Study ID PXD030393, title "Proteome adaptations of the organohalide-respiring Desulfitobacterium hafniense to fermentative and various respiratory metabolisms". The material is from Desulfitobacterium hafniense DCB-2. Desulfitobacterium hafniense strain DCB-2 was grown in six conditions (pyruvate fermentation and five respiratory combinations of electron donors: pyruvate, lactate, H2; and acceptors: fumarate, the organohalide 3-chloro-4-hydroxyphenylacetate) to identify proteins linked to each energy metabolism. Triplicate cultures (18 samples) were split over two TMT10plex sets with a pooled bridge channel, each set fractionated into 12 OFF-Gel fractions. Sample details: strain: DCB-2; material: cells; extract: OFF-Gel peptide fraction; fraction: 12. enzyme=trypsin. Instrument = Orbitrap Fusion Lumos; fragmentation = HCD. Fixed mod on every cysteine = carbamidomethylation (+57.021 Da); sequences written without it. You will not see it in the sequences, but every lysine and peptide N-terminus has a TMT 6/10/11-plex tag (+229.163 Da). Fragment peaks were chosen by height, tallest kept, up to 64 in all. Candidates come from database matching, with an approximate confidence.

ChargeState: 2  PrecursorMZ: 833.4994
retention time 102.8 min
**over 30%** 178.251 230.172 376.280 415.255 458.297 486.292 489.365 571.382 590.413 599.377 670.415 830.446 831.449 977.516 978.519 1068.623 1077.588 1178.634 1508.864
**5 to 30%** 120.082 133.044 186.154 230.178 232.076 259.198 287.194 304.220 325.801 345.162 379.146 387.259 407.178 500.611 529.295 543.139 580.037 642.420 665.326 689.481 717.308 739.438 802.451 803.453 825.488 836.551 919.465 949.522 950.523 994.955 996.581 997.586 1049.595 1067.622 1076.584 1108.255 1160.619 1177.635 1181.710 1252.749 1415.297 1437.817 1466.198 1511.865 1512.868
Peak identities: {"376.280": "y1 +K", "489.365": "y2 +L", "590.413": "y3 +T", "689.481": "y4 +V", "836.551": "y5 +F", "996.581": "y6 +C", "1067.622": "y7 +A", "287.194": "b1 +G", "415.255": "b2 +Q", "486.292": "b3 +A", "599.377": "b4 +L", "670.415": "b5 +A", "830.446": "b6 +C", "977.516": "b7 +F", "1076.584": "b8 +V", "1177.635": "b9 +T", "259.198": "a1", "387.259": "a2", "458.297": "a3", "571.382": "a4", "642.420": "a5", "802.451": "a6", "949.522": "a7", "232.076": "internal-AC", "345.162": "internal-LAC", "379.146": "internal-ACF", "407.178": "internal-CFV", "120.082": "immonium F", "133.044": "immonium C(cam)", "230.172": "intact tag", "978.519": "b7 isotope"}
Sequence: GQALACFVTLK
Assignment confidence: 99%
PTMs: only the fixed ones; Molecular formula: C70[13C]8H130N16[15N]2O19S; Monoisotopic mass: 1664.9689 Da; Backbone bonds with an ion: 10 of 10; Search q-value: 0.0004; Precursor neutral mass: 1664.984 Da; Order not shown by the fragments: none